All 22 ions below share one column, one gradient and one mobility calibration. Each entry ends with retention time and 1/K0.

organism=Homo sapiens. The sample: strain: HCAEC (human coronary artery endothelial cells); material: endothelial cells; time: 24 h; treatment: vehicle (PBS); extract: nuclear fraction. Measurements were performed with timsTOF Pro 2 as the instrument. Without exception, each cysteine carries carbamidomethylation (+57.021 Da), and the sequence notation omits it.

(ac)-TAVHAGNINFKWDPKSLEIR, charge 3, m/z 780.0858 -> 1/K0 0.953, RT 39.8 min
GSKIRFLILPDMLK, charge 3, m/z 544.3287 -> 1/K0 0.834, RT 41.8 min
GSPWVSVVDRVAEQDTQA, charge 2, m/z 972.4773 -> 1/K0 1.127, RT 41.7 min
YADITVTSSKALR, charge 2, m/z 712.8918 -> 1/K0 1.041, RT 18.2 min
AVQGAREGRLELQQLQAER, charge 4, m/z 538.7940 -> 1/K0 0.791, RT 18.7 min
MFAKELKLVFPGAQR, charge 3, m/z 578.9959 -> 1/K0 0.849, RT 34.2 min
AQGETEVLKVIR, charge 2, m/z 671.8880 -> 1/K0 0.953, RT 21.7 min
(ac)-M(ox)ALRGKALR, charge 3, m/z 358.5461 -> 1/K0 0.692, RT 14.9 min
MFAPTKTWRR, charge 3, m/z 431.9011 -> 1/K0 0.757, RT 13.0 min
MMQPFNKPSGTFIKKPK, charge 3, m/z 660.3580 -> 1/K0 0.927, RT 18.5 min
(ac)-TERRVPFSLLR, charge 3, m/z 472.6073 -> 1/K0 0.787, RT 30.3 min
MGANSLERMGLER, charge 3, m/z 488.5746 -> 1/K0 0.794, RT 21.5 min
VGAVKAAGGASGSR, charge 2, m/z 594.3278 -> 1/K0 0.913, RT 7.5 min
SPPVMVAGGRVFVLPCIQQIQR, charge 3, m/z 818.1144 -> 1/K0 0.943, RT 44.9 min
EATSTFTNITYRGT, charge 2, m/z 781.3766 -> 1/K0 1.007, RT 25.0 min
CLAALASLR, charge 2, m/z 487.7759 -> 1/K0 0.836, RT 28.7 min
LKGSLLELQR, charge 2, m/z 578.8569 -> 1/K0 0.910, RT 21.0 min
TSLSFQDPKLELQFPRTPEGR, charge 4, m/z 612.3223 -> 1/K0 0.890, RT 38.2 min
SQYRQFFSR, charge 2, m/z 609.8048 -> 1/K0 0.919, RT 14.8 min
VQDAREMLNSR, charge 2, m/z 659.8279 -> 1/K0 0.958, RT 12.8 min
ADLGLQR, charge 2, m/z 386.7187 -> 1/K0 0.744, RT 12.8 min
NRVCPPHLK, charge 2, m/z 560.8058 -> 1/K0 0.886, RT 8.6 min